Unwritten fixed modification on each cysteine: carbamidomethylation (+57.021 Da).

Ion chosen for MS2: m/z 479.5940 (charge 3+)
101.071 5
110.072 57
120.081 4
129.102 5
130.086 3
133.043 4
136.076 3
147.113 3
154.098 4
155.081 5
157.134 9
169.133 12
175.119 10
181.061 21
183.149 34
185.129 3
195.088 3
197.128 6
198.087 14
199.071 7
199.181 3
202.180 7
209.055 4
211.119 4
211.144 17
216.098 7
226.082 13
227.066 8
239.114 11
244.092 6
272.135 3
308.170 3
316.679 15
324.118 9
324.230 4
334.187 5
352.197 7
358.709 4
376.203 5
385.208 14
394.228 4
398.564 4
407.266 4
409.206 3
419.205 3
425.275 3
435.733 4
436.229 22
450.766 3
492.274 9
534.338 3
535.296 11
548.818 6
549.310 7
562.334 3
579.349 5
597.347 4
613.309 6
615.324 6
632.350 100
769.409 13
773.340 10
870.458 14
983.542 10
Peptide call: ENPLLNPLGTPSGK, very low, 35%
Peak identities:
| m/z | ion |
|---|---|
| 870.458 | y9+ |
| 226.082 | b2-H2O+ |
| 983.542 | y10+ |
| 324.118 | b3-NH3+ |
| 492.274 | y10++ |
| 227.066 | b2-NH3+ |
| 216.098 | a2+ |
| 244.092 | b2+ |
| 548.818 | y11++ |
| 129.102 | y1-H2O+ |
| 597.347 | y12++ |
| 435.733 | y9++ |
| 398.564 | y12+++ |
| 147.113 | y1+ |
| 130.086 | y1-NH3+ |

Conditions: The digestion used trypsin. Tandem mass spectra were obtained on Q Exactive HF by means of HCD fragmentation.